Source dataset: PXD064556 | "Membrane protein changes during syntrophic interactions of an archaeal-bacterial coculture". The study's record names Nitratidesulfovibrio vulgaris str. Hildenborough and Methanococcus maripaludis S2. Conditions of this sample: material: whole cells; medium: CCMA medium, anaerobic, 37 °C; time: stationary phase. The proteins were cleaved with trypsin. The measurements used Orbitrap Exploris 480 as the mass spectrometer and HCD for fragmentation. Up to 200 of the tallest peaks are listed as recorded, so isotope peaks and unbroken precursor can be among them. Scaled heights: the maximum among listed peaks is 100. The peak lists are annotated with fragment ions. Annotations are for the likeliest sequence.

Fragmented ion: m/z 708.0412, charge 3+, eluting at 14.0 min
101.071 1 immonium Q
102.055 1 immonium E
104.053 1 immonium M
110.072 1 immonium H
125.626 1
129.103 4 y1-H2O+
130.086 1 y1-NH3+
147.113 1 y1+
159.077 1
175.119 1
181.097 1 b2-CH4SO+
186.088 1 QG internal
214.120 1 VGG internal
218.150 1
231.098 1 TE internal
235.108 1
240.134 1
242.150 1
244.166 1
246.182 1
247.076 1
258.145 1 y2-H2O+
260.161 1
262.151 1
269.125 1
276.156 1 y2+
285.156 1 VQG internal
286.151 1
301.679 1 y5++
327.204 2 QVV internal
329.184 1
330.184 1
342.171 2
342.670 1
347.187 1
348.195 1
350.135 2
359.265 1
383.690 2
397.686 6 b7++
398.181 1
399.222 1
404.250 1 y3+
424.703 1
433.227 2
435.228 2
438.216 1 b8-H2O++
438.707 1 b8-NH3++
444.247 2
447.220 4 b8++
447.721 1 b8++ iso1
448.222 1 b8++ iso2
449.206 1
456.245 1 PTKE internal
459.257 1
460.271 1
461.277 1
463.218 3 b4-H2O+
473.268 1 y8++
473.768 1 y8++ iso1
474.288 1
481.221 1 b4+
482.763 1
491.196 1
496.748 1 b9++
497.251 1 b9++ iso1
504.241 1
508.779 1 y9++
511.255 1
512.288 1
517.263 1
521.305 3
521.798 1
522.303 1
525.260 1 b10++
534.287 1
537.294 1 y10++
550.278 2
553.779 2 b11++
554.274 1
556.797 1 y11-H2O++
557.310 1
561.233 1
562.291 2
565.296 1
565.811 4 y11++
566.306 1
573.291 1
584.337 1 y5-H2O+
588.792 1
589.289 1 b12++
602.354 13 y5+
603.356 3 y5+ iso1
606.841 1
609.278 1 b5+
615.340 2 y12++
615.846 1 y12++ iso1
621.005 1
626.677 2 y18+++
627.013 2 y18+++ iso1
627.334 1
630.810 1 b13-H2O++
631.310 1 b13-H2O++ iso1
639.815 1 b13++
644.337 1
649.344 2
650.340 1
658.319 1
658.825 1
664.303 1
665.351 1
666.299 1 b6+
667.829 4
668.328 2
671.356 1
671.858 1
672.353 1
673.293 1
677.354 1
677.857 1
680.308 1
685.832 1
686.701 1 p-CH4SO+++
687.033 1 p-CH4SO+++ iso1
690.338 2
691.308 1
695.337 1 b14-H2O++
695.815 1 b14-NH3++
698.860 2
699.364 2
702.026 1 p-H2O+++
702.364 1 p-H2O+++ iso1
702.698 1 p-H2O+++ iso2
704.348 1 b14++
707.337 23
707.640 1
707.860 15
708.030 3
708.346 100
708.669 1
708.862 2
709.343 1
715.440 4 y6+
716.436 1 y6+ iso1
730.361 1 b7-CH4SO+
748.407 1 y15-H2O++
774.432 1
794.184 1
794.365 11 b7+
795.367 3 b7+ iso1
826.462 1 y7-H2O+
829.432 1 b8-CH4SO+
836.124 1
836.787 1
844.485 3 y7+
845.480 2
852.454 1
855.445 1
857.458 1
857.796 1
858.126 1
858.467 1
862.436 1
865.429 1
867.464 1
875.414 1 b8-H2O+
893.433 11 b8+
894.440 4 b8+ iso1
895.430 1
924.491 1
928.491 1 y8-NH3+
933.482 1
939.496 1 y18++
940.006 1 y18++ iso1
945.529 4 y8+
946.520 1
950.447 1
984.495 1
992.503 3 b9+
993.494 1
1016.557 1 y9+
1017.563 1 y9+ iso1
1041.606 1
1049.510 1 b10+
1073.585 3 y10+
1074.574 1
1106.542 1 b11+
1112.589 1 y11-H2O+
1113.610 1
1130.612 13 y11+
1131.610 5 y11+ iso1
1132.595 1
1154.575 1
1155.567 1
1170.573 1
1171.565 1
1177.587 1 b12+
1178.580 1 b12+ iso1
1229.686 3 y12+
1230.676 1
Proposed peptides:
1. M(ox)PHVQGQVVGGATEIPTKEK (99%)
Modified residues: oxidation on M1
Molecular formula: C91H152N26O30S
Cleavages seen: 16 of 19